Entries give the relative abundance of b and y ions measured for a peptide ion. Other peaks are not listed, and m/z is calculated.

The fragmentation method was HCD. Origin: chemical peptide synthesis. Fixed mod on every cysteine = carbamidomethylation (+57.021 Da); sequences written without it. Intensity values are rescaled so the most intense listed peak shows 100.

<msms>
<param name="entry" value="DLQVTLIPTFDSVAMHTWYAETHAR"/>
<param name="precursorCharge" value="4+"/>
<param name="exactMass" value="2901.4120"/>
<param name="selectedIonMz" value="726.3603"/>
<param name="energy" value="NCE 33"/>
<mass_to_charge>175.119 229.118 246.156 283.140 357.177 383.215 456.245 484.263 557.293 613.305 636.299 670.377 684.342 701.820 707.327 737.338 786.872 830.388 847.406 887.902 961.436 1011.960 1033.485 1060.486 1117.028 1134.533 1271.592 1402.632 1473.669</mass_to_charge>
<i>26.66 65.92 5.92 7.51 72.31 8.53 16.75 18.26 7.66 19.76 19.69 5.68 40.87 12.28 34.03 17.93 9.04 22.53 37.18 22.75 43.46 44.29 45.85 100.00 10.75 58.20 35.62 20.72 28.15</i>
<assignment>"y1" "b2" "y2" "y7+++" "b3" "y3" "b4" "y4" "b5" "y5" "y10++" "b6" "y6" "y11++" "y18+++" "y12++" "y13++" "y14++" "y7" "y15++" "y16++" "y17++" "y8" "y18++" "y19++" "y9" "y10" "y11" "y12"</assignment>
</msms>

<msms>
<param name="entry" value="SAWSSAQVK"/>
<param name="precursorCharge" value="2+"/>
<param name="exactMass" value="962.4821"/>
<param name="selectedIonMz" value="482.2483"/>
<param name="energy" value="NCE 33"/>
<mass_to_charge>147.113 159.076 246.181 345.156 374.240 403.214 432.188 445.277 532.309 619.341 805.420</mass_to_charge>
<i>30.13 28.64 19.26 5.82 7.11 3.39 5.97 13.76 38.79 100.00 41.38</i>
<assignment>"y1" "b2" "y2" "b3" "y3" "y7++" "b4" "y4" "y5" "y6" "y7"</assignment>
</msms>

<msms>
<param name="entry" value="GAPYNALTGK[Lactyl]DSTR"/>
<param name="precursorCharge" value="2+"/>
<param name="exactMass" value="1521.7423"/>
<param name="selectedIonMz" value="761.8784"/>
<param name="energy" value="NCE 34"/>
<mass_to_charge>129.066 175.119 226.119 276.167 363.199 478.226 503.225 574.262 678.342 697.849 735.363 788.394 836.411 949.495 1020.532 1134.575 1160.558 1297.638 1394.691</mass_to_charge>
<i>2.27 19.21 10.55 2.61 25.22 9.11 2.44 4.12 7.16 8.97 47.63 1.87 100.00 78.61 51.90 74.41 6.34 27.81 5.43</i>
<assignment>"b2" "y1" "b3" "y2" "y3" "y4" "b5" "b6" "y5" "y12++" "y6" "b8" "y7" "y8" "y9" "y10" "b11" "y11" "y12"</assignment>
</msms>

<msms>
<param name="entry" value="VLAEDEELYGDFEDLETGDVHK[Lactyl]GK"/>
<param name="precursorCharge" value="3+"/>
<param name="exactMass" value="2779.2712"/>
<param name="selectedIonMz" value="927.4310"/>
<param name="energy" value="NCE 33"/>
<mass_to_charge>147.113 204.134 213.160 284.197 404.250 413.239 457.241 528.266 541.309 640.378 657.309 700.339 755.405 773.873 786.352 812.426 859.897 899.436 913.474 941.429 997.971 1042.516 1155.600 1249.048 1270.627 1399.670 1546.738 1661.765 1718.787 1881.850</mass_to_charge>
<i>18.21 24.66 100.00 35.82 45.17 8.72 7.47 9.42 61.52 39.53 6.48 6.82 11.34 11.82 11.13 50.24 13.11 11.80 89.06 21.33 10.91 48.56 43.70 6.93 49.83 32.06 19.62 8.31 28.47 17.09</i>
<assignment>"y1" "y2" "b2" "b3" "y3" "b4" "y8++" "b5" "y4" "y5" "b6" "y12++" "y6" "y13++" "b7" "y7" "y15++" "b8" "y8" "y16++" "y17++" "y9" "y10" "y21++" "y11" "y12" "y13" "y14" "y15" "y16"</assignment>
</msms>

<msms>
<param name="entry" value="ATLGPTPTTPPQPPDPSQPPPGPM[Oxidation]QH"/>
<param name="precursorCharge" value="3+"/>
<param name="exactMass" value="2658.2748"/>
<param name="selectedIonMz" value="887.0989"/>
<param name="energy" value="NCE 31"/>
<mass_to_charge>156.077 173.092 286.176 293.126 341.652 343.198 390.179 438.705 440.250 528.224 541.298 585.245 594.777 682.298 700.817 739.398 749.343 779.350 840.446 861.899 876.403 910.425 937.499 1004.462 1110.523 1162.610 1188.547 1259.663 1303.574 1400.626 1471.743 1497.679</mass_to_charge>
<i>35.52 6.49 2.07 0.64 16.98 12.28 32.23 58.06 3.97 16.67 20.68 7.89 5.11 43.51 2.17 7.24 100.00 40.48 31.57 0.49 96.14 25.90 2.68 1.10 1.11 26.90 20.12 0.75 0.66 5.84 4.45 7.53</i>
<assignment>"y1" "b2" "b3" "y5++" "y6++" "b4" "y7++" "y8++" "b5" "y4" "b6" "y5" "y11++" "y6" "y13++" "b8" "y14++" "y7" "b9" "y16++" "y8" "y17++" "b10" "y9" "y21++" "b12" "y11" "b13" "y12" "y13" "b15" "y14"</assignment>
</msms>

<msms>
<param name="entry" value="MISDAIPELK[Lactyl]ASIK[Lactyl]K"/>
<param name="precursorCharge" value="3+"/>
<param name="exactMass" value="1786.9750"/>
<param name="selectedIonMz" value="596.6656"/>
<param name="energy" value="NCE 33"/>
<mass_to_charge>147.113 245.132 332.164 347.229 409.753 447.191 460.313 466.295 518.228 547.345 579.342 618.382 631.312 818.498 857.407 931.582 1060.625 1157.678</mass_to_charge>
<i>20.24 26.51 6.46 67.72 7.07 11.94 16.67 6.86 60.11 57.47 59.03 100.00 27.22 53.32 6.19 40.55 14.39 64.26</i>
<assignment>"y1" "b2" "b3" "y2" "y6++" "b4" "y3" "y7++" "b5" "y4" "y9++" "y5" "b6" "y6" "b8" "y7" "y8" "y9"</assignment>
</msms>

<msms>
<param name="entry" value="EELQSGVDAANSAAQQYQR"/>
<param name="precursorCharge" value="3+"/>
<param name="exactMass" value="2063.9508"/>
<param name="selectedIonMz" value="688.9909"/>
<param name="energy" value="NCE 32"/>
<mass_to_charge>175.119 259.092 297.653 303.178 361.683 372.177 397.201 432.720 466.241 476.236 500.235 568.776 587.267 594.299 644.289 722.358 743.357 793.395 847.398 858.384 864.432 929.421 951.464 968.461 1000.458 1065.507 1114.501 1136.544 1201.533 1207.581 1272.570 1322.608 1343.607</mass_to_charge>
<i>36.65 33.96 1.65 22.07 6.76 16.19 5.95 1.91 32.32 4.53 5.37 1.91 2.71 42.63 3.86 66.65 3.42 100.00 2.20 19.80 54.35 1.11 41.16 1.54 3.31 43.41 0.84 3.93 1.75 1.86 1.12 1.09 1.45</i>
<assignment>"y1" "b2" "y4++" "y2" "y5++" "b3" "y6++" "y7++" "y3" "y8++" "b4" "y10++" "b5" "y4" "b6" "y5" "b7" "y6" "y16++" "b8" "y7" "b9" "y8" "y18++" "b10" "y9" "b11" "y10" "b12" "y11" "b13" "y12" "b14"</assignment>
</msms>

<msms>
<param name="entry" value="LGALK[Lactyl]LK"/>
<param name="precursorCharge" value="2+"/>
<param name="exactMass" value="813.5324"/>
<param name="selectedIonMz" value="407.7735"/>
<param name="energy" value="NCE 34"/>
<mass_to_charge>147.113 171.113 242.150 260.197 355.234 555.350 644.434 701.456</mass_to_charge>
<i>100.00 35.86 5.82 20.97 6.98 8.02 7.92 86.77</i>
<assignment>"y1" "b2" "b3" "y2" "b4" "b5" "y5" "y6"</assignment>
</msms>

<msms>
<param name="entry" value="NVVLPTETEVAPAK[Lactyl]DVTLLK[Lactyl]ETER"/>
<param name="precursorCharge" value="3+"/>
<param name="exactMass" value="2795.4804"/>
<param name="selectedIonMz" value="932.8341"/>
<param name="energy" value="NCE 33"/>
<mass_to_charge>175.119 214.119 304.162 313.187 405.209 426.271 534.252 734.368 753.414 822.446 847.452 854.462 857.965 960.536 983.504 1061.584 1082.573 1153.610 1160.652 1275.679 1475.795 1546.832 1643.885 1714.922 1813.991</mass_to_charge>
<i>29.39 73.73 18.16 100.00 20.13 18.60 29.44 64.21 2.97 18.23 71.04 3.08 5.91 42.29 13.26 75.63 9.03 14.89 31.23 48.61 18.68 10.15 62.40 14.95 3.70</i>
<assignment>"y1" "b2" "y2" "b3" "y3" "b4" "y4" "y5" "b7" "y13++" "y6" "b8" "y14++" "y7" "b9" "y8" "b10" "b11" "y9" "y10" "y11" "y12" "y13" "y14" "y15"</assignment>
</msms>